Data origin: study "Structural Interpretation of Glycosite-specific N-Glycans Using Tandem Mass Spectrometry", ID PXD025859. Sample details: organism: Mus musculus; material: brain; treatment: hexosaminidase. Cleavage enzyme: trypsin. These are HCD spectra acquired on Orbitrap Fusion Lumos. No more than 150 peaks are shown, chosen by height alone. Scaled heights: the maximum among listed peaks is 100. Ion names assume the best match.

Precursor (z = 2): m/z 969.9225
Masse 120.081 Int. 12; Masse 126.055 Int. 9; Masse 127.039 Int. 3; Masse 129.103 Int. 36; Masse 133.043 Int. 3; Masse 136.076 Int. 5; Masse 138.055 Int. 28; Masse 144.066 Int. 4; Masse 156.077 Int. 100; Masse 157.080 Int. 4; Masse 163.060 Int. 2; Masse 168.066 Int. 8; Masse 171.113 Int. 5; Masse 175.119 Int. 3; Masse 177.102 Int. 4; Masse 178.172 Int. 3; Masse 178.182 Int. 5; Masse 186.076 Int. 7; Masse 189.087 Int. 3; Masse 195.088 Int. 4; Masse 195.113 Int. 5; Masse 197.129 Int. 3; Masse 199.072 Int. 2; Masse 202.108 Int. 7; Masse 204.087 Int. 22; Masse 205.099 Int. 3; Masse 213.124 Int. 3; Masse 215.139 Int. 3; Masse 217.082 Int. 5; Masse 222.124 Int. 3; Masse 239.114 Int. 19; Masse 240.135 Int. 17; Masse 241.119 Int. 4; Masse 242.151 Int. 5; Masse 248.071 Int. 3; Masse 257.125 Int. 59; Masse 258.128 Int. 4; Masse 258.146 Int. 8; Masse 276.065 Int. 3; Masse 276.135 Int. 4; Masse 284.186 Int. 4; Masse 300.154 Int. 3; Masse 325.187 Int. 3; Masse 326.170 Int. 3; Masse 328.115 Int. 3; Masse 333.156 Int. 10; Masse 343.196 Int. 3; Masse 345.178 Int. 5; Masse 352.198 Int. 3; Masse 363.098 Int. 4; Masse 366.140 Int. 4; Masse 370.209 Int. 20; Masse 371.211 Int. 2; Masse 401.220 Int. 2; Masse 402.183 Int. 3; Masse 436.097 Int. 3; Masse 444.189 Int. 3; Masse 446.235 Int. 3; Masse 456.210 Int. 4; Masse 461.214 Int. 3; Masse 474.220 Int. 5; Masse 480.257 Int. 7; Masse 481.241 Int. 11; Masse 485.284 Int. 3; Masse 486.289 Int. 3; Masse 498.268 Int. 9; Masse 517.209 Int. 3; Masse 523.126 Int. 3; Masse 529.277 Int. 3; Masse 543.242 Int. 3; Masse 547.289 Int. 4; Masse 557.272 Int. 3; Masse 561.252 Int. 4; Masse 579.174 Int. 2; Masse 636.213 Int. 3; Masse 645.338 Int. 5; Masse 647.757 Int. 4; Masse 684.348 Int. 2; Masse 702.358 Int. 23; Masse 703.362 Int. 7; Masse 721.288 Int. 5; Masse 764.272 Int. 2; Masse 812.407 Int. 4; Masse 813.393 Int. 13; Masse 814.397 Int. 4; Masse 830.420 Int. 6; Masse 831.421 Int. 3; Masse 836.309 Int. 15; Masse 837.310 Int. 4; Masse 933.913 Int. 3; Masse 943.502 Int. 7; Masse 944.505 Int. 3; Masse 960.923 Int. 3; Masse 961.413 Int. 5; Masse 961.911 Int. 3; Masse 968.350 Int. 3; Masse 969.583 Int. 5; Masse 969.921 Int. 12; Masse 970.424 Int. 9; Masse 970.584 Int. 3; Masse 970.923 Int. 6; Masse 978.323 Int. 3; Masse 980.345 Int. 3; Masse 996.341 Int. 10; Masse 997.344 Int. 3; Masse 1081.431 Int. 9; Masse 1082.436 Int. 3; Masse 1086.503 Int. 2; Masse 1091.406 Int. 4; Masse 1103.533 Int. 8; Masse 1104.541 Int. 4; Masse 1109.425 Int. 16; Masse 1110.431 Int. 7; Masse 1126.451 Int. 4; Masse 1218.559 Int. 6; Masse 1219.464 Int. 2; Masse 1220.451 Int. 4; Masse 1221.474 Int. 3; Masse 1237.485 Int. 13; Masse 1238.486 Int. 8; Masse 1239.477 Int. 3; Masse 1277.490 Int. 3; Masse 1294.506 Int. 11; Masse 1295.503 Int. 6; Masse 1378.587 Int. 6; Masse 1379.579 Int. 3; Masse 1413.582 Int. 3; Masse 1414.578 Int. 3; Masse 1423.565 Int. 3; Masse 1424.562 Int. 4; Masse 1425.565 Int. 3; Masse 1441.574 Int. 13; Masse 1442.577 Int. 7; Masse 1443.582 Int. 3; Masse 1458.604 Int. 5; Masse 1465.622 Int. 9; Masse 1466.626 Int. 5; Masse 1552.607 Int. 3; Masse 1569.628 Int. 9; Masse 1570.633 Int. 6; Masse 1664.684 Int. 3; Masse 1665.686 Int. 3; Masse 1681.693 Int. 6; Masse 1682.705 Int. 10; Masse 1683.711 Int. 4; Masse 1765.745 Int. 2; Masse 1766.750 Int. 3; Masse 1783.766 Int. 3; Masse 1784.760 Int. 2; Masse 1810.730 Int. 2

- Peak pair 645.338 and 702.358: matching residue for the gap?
  Gap: 57.020 | Match: glycine (G) | Residue mass: 57.021

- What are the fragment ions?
  156.077 (y1 +H) | 257.125 (y2 +T) | 370.209 (y3 +L) | 498.268 (y4 +Q) | 645.338 (y5 +F) | 702.358 (y6 +G) | 830.420 (y7 +Q) | 943.502 (y8 +L) | 1103.533 (y9 +C[Carbamidomethyl]) | 1218.559 (y10 +D) | 1378.587 (y11 +C[Carbamidomethyl]) | 1465.622 (y12 +S) | 1681.693 (y14 +SE) | 1810.730 (y15 +E) | 258.146 (b2 +KE) | 345.178 (b3 +S) | 474.220 (b4 +E) | 561.252 (b5 +S) | 721.288 (b6 +C[Carbamidomethyl]) | 836.309 (b7 +D) | 996.341 (b8 +C[Carbamidomethyl]) | 1109.425 (b9 +L) | 1237.485 (b10 +Q) | 1294.506 (b11 +G) | 647.757 (b11²⁺) | 1441.574 (b12 +F) | 1569.628 (b13 +Q) | 1682.705 (b14 +L) | 1783.766 (b15 +T) | 239.114 (y2-H2O) | 352.198 (y3-H2O) | 480.257 (y4-H2O) | 481.241 (y4-NH3) | 684.348 (y6-H2O) | 812.407 (y7-H2O) | 813.393 (y7-NH3) | 1086.503 (y9-NH3) | 240.135 (b2-H2O) | 241.119 (b2-NH3) | 456.210 (b4-H2O) | 543.242 (b5-H2O) | 978.323 (b8-H2O) | 1091.406 (b9-H2O) | 1219.464 (b10-H2O) | 1220.451 (b10-NH3) | 1277.490 (b11-NH3) | 1423.565 (b12-H2O) | 1552.607 (b13-NH3) | 1765.745 (b15-H2O) | 1766.750 (b15-NH3) | 968.350 (a8) | 1081.431 (a9) | 1413.582 (a12) | 960.923 (p-H2O²⁺) | 961.413 (p-NH3²⁺) | 969.921 (p²⁺) | 177.102 (internal-GF-CO) | 189.087 (internal-ES-CO) | 197.129 (internal-LT-H2O) | 199.072 (internal-ES-H2O) | 205.099 (internal-GF) | 215.139 (internal-LT) | 217.082 (internal-ES) | 242.151 (internal-LQ) | 248.071 (internal-SC[Carbamidomethyl]) | 276.065 (internal-C[Carbamidomethyl]D) | 276.135 (internal-FQ) | 325.187 (internal-QLT-H2O) | 333.156 (internal-QGF) | 343.196 (internal-QLT) | 363.098 (internal-SC[Carbamidomethyl]D) | 402.183 (internal-C[Carbamidomethyl]LQ) | 436.097 (internal-C[Carbamidomethyl]DC[Carbamidomethyl]) | 461.214 (internal-QGFQ) | 517.209 (internal-DC[Carbamidomethyl]LQ) | 523.126 (internal-SC[Carbamidomethyl]DC[Carbamidomethyl]) | 120.081 (Imm-F) | 133.043 (Imm-C(cam)) | 157.080 (y1+i) | 258.128 (y2+i) | 371.211 (y3+i) | 703.362 (y6+i) | 814.397 (y7-NH3+i) | 831.421 (y7+i) | 837.310 (b7+i) | 944.505 (y8+i) | 961.911 (p-NH3²⁺+i) | 970.424 (p²⁺+i) | 970.923 (p²⁺+2i) | 997.344 (b8+i) | 1082.436 (a9+i) | 1104.541 (y9+i) | 1110.431 (b9+i) | 1238.486 (b10+i) | 1295.503 (b11+i) | 1379.579 (y11+i) | 1414.578 (a12+i) | 1424.562 (b12-H2O+i) | 1425.565 (b12-H2O+2i) | 1442.577 (b12+i) | 1443.582 (b12+2i) | 1466.626 (y12+i) | 1570.633 (b13+i) | 1683.711 (b14+i) | 1784.760 (b15+i)

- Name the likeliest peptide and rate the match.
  {"KESESC[Carbamidomethyl]DC[Carbamidomethyl]LQGFQLTH": 0.99}

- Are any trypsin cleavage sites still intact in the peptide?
  Number missed: 1, directly after K1.

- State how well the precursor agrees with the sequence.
  With a calculated m/z of 969.9197, the error comes to +2.9 ppm.

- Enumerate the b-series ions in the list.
  b2, b3, b4, b5, b6, b7, b8, b9, b10, b11, b12, b13, b14 and b15.

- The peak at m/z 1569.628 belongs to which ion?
  The peak at m/z 1569.628 is the ion b13, which here means the first 13 residues (KESESCDCLQGFQ), charge 1+.